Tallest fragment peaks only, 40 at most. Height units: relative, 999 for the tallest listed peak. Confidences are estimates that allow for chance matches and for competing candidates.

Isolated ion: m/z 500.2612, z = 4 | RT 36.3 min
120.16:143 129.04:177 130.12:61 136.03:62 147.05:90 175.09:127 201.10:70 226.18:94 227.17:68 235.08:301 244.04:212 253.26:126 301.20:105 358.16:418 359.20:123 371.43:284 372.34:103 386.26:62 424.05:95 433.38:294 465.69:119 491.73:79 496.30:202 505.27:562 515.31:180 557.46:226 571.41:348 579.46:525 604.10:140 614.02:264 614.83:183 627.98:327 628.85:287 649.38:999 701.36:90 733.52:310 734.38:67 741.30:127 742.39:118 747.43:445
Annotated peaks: 120.16 is imm. F; 129.04 is y1-H2O; 147.05 is y1; 226.18 is y2-H2O; 235.08 is a2; 244.04 is y2; 253.26 is y5++; 301.20 is y3; 358.16 is y4; 359.20 is y4 M+1; 433.38 is b10+++; 505.27 is y5; 579.46 is y15+++; 604.10 is y11++ or y6; 649.38 is b10++; 701.36 is y7; 747.43 is b12++
Leading candidate: DFDEREHRVLPVFGGPK (secure, 99%)
Modified residues: none | Elemental formula: C90H136N26O26 | Precursor error: +1.9 ppm | Backbone bonds with an ion: 7 of 16 | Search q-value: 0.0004 | Taxon: Mus musculus

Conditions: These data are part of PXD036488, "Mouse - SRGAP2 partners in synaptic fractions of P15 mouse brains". Sample species: Mus musculus. Conditions of this sample: strain: Swiss; material: brain synaptic membrane fraction; time: postnatal day 15; extract: co-immunoprecipitation, on-bead tryptic digest. Proteolysis was carried out with trypsin. Which instrument and fragmentation? Orbitrap Fusion and HCD. Fragment masses are of low resolution, good to about 0.5 m/z.